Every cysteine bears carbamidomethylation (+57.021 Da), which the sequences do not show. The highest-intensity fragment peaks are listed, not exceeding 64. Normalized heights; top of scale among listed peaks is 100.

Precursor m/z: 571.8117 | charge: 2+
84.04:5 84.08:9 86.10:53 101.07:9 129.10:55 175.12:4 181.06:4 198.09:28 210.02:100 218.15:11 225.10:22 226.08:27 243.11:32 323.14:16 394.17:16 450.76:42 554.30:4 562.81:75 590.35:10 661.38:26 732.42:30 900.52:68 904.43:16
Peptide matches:
1. QNPAAAATSLAK [strong]
Calculated mass: 1141.6091 Da
Intensity explained: 76%
Bonds covered: 5 of 11
Source protein: DUF4197 domain-containing protein (PP_1518, Q88MQ2)
Protein positions: 211-222
Order not shown by the fragments: Q1-N2, P3-A4, A7-L10, A11-K12
Fragment annotation:
m/z 562.81: p-18^2+
m/z 900.52: y10
m/z 129.10: y1-18
m/z 86.10: L/I immonium
m/z 450.76: y10^2+
m/z 243.11: b2
m/z 732.42: y8
m/z 226.08: b2-17
m/z 661.38: y7
m/z 225.10: b2-18
m/z 394.17: b4-17
m/z 323.14: b3-17
m/z 218.15: y2
m/z 590.35: y6
m/z 101.07: a1
m/z 84.08: K-17 immonium
m/z 84.04: Q-17 immonium

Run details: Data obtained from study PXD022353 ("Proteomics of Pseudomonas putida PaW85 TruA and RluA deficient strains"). The biological source of the sample is Pseudomonas putida KT2440. Sample details: strain: PaW85 (KT2440 isogenic); material: whole cells; genotype: truA deletion; medium: M9 glucose + casamino acids; time: mid-log phase. enzyme=trypsin. Mass spectrometer used: LTQ Orbitrap XL.